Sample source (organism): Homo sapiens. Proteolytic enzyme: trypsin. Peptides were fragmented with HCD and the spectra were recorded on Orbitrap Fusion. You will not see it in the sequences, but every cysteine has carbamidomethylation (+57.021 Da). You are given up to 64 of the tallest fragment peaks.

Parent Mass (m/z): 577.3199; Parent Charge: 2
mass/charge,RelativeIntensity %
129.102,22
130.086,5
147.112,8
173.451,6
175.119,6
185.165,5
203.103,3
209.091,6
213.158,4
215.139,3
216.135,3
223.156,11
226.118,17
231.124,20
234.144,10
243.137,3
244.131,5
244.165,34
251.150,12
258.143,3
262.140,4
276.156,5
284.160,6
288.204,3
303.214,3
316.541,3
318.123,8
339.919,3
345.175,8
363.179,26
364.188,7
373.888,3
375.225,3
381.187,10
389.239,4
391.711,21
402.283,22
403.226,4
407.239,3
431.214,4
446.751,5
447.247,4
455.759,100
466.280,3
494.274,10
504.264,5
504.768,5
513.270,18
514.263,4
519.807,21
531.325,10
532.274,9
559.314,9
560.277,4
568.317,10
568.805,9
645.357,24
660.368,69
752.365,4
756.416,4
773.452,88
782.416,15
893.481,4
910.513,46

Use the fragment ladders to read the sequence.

The precursor ion (m/z 577.3199, charge 2+) has a neutral mass of 1152.625 Da.

y ions read from the C-terminal end; the starting point is water plus a proton (19.018):
y1 147.112: +128.094 = K
y2 303.214: +156.102 = R
y3 402.283: +99.069 = V
y4 531.325: +129.042 = E
y5 660.368: +129.043 = E
y6 773.452: +113.084 = L/I
y7 910.513: +137.061 = H
MH+ exceeds the last y ion by 243.12, corresponding to a mass that would fit D + K, or G + W, or R + S

b ions read from the N-terminal end; the starting point is a proton (1.007):
b2 244.131: +243.124 = a mass that would fit D + K, or R + S
b3 381.187: +137.056 = H
b4 494.274: +113.087 = L/I
b6 752.365: +258.091 = maybe E + E
Subtracting water and the last b ion from MH+: 383.26 = an unread stretch

Putting the steps together: [243.124 Da]HLEEVRK. This is not a full sequence. Leu and Ile weigh the same, so both are written L.

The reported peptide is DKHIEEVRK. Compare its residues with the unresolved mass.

243.124: DK, 243.122 by calculation
The whole peptide comes to 1152.625 Da, against 1152.625 measured.

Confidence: secure
Labelled peaks:
129.102  y1-H2O
130.086  y1-NH3
147.112  y1
216.135  a2
223.156  int(HI-CO)
226.118  b2-H2O
244.131  b2
251.150  int(HI)
303.214  y2
363.179  b3-H2O
381.187  b3
402.283  y3
446.751  y7-H2O++
447.247  y7-NH3++
455.759  y7++
466.280  a4
494.274  b4
504.264  b8++
504.768  b8++ M+1
514.263  int(EEVR)
519.807  y8++
531.325  y4
568.317  p-H2O++
568.805  p-NH3++
660.368  y5
752.365  b6
773.452  y6
893.481  y7-NH3
910.513  y7